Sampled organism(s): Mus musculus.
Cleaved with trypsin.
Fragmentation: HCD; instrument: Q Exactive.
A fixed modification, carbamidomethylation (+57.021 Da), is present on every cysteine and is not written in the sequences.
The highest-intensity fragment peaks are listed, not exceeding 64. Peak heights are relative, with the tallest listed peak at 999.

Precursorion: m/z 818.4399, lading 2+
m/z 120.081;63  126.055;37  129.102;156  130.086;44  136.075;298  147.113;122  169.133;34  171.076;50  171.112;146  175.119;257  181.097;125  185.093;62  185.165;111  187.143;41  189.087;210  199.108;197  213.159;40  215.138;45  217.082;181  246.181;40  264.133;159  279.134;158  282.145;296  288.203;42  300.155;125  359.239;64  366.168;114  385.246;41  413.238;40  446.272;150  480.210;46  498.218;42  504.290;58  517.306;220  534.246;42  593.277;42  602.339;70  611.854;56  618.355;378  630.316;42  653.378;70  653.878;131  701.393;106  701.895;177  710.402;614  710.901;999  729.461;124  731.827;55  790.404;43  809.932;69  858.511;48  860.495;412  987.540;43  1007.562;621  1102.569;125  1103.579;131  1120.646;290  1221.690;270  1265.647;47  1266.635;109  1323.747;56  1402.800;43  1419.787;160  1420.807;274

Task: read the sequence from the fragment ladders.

Precursor: m/z 818.4399; charge: 2+; neutral mass: 1634.865 Da.

For the y series, read from the C-terminus and start from water plus a proton (19.018):
y1 175.119: +156.101 = R
y2 288.203: +113.084 = L/I
y3 359.239: +71.036 = A
y4 446.272: +87.033 = S
y5 517.306: +71.034 = A
y6 618.355: +101.049 = T
y ion 860.495: +242.140 = tentatively E + L/I, or K + N, order unknown
y ion 1007.562: +147.067 = F
y ion 1120.646: +113.084 = L/I
y ion 1221.690: +101.044 = T
y ion 1419.787: +198.097 = tentatively P + T, order unknown
From the last y ion to the whole peptide (MH+): 216.09 = tentatively D + T, or E + S, order unknown

What the steps support is <gap 216.09><gap 198.097>TLF<gap 242.140>TASALR; they leave the rest open. Leu and Ile weigh the same, so both are written L.

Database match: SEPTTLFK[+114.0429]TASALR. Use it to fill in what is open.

SE weighs 216.075, for the gap of 216.09.
PT weighs 198.100, for the gap of 198.097.
K[+114.0429] weighs 242.138, for the gap of 242.140.
Its calculated mass is 1634.863 Da, and the precursor gives 1634.865.

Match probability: 0.99
Assigned peaks: immonium F = 120.081 | internal-PT-CO = 171.112 | y1 = 175.119 | internal-PT-H2O = 181.097 | internal-TL-CO = 187.143 | a2 = 189.087 | internal-PT = 199.108 | internal-TL = 215.138 | b2 = 217.082 | internal-PTT-H2O = 282.145 | y2 = 288.203 | internal-PTT = 300.155 | y3 = 359.239 | internal-PTTL = 413.238 | y4 = 446.272 | b5-H2O = 498.218 | y8++ = 504.290 | y5 = 517.306 | y10-H2O++ = 602.339 | y6 = 618.355 | b11-H2O++ = 630.316 | y12-H2O++ = 701.393 | y12-NH3++ = 701.895 | y12++ = 710.402 | y12++ 13C = 710.901 | parent-NH3++ = 809.932 | y7 = 860.495 | y8 = 1007.562 | y9 = 1120.646 | y10 = 1221.690 | y12 = 1419.787